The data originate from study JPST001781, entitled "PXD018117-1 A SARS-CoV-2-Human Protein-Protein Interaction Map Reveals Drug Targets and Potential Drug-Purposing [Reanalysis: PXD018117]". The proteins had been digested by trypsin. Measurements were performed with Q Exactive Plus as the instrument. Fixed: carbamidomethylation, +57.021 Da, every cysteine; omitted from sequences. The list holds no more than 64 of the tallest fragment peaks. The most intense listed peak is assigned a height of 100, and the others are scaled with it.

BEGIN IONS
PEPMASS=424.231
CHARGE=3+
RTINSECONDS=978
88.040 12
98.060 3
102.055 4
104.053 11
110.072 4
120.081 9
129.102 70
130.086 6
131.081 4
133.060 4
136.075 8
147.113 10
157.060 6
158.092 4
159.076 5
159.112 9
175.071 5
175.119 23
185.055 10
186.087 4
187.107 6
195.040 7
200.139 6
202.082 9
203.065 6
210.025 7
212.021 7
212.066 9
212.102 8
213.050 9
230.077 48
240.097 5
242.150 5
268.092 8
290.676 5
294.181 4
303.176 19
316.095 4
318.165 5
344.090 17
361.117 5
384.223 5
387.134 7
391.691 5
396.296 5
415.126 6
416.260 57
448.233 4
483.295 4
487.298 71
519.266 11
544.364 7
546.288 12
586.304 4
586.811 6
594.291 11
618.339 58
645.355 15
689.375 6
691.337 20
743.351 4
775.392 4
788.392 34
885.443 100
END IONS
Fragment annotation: 147.11: y1+, 294.18: y2+, 594.29: y5+, 691.34: y6+, 788.39: y7+, 885.44: y8+, 586.30: y11++, 187.11: b2+, 483.30: b5+, 242.15: b5++, 290.68: b6++, 129.10: y1-H2O+, 130.09: y1-NH3+, 159.11: a2+, 384.22: internal SAKP, 88.04: imm(D), 120.08: imm(F)
Peptide: VSAKPPPGDQFK
How sure: very strong, 99%
Close rivals: -
Mods: none
Matched intensity: 36%
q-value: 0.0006
Residues the ladder does not order: A3-K4, G8-Q10